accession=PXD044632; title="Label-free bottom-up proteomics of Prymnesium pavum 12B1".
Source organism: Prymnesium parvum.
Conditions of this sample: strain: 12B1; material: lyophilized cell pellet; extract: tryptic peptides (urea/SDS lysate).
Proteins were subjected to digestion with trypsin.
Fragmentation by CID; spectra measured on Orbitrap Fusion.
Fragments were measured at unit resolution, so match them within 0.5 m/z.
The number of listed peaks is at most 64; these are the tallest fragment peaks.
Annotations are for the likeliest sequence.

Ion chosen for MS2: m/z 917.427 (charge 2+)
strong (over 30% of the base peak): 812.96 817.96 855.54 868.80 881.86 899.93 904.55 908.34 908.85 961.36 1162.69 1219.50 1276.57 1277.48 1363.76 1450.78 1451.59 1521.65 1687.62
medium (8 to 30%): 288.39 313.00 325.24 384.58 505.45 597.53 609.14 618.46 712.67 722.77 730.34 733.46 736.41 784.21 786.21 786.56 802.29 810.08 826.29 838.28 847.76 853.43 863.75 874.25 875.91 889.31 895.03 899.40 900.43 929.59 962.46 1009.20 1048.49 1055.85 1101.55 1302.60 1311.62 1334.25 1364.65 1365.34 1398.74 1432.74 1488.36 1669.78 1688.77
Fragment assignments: 505.45: y5 | 618.46: y6 +L | 733.46: y7 +D | 904.55: y10 +GGG | 961.36: y11 +G | 1048.49: y12 +S | 1162.69: y14 +GG | 1219.50: y15 +G | 1276.57: y16 +G | 1363.76: y17 +S | 1450.78: y18 +S | 1521.65: y19 +A | 817.96: y20(2+) +L | 881.86: y21(2+) +Q | 313.00: b3 +AQL | 786.56: b10 | 1101.55: b15 | 1687.62: b21 | 1311.62: b17-H2O | 1398.74: b18-H2O | 1669.78: b21-H2O | 908.34: precursor-H2O(2+) | 962.46: y11+i | 1277.48: y16+i | 1364.65: y17+i | 1451.59: y18+i | 1688.77: b21+i
Likeliest peptide: AQLASSGGGGSGGGGDLSEAAK, high
Modifications: none
Chemical formula: C72H120N24O32
Monoisotopic mass: 1832.8500 Da
Intensity explained: 54%
Backbone bonds with an ion: 15 of 21
Source protein: Kinesin motor domain-containing protein (AB1Y20_002680, A0AB34J8L9)
Location: 375-396
Species: Prymnesium parvum
Residues the ladder does not order: S18-A21